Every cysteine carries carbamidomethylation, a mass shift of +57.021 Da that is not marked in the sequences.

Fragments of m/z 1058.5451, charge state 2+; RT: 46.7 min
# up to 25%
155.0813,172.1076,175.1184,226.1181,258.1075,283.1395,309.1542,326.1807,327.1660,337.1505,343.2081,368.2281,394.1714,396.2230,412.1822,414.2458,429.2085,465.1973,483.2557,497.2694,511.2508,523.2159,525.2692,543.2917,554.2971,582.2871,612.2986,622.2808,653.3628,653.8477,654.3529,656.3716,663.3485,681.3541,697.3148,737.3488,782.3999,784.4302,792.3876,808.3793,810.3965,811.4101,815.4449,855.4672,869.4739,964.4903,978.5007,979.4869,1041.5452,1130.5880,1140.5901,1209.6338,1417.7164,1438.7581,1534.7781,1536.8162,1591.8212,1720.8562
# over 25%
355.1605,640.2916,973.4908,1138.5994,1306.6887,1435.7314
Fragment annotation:
- y1, 175.1184
- y3, 343.2081
- y4, 414.2458
- y5, 543.2917
- y6, 656.3716
- y7, 784.4302
- y8, 855.4672
- y9, 1041.5452
- y10, 1138.5994
- y11, 1209.6338
- y12, 1306.6887
- y12^2, 653.8477
- y13, 1435.7314
- y15, 1591.8212
- y16, 1720.8562
- y19^2, 973.4908
- b5, 396.2230
- b6, 525.2692
- b7, 582.2871
- b8, 681.3541
- b9, 810.3965
- y3-17, 326.1807
- y13-18, 1417.7164
- y19-18^2, 964.4903
- b8-18, 663.3485
- b9-18, 792.3876
- a5, 368.2281
- a6, 497.2694
- a8, 653.3628
- a9, 782.3999
- PG internal, 155.0813
- PGA internal, 226.1181
- GAE internal, 258.1075
- PGAE internal, 355.1605
- PGAEG internal, 412.1822
- PGAEGV internal, 511.2508
- y12^2 iso1, 654.3529
Proposed sequence: GLPGAEGVEPAPWAQLEAPAR
P(correct): 0.99
Modified residues: none | Molecular formula: C95H146N26O29 | Theoretical neutral mass: 2115.0749 Da | Matched intensity: 80% | Backbone bonds with an ion: 16 of 20 | From protein: Fanconi anemia group E protein (FANCE, Q9HB96) | Species: Homo sapiens

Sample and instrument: The biological material was derived from Homo sapiens. Fragmentation by HCD.